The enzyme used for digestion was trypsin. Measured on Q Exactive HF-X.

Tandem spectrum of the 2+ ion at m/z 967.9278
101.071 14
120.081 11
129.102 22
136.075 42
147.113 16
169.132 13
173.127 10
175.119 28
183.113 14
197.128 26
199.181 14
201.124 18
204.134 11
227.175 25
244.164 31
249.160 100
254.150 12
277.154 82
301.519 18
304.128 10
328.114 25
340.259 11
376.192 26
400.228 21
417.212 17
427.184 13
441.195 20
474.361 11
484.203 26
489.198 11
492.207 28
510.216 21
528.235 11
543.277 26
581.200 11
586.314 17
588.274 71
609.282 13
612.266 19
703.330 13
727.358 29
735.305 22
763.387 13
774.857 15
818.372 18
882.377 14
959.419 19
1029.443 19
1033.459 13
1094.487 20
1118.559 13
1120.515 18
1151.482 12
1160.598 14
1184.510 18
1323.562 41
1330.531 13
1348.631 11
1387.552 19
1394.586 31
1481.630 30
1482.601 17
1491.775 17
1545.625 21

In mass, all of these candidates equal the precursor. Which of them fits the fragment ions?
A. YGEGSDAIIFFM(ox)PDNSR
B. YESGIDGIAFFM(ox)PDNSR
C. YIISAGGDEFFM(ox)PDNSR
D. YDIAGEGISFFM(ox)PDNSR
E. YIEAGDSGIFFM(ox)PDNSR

C. For the b and y ions, the match counts are 6 for A, 6 for B, 10 for C, 6 for D and 7 for E.

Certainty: 99%
Labelled peaks: [(175.119, "y1"), (376.192, "y3"), (588.274, "y5"), (735.305, "y6"), (882.377, "y7"), (1029.443, "y8"), (1330.531, "y11"), (1387.552, "y12"), (1545.625, "y14"), (277.154, "b2"), (818.372, "y7-CH4SO"), (1094.487, "y9-CH4SO"), (1323.562, "y12-CH4SO"), (1394.586, "y13-CH4SO"), (1481.630, "y14-CH4SO"), (249.160, "a2"), (959.419, "p-NH3++"), (120.081, "immonium F"), (136.075, "immonium Y")]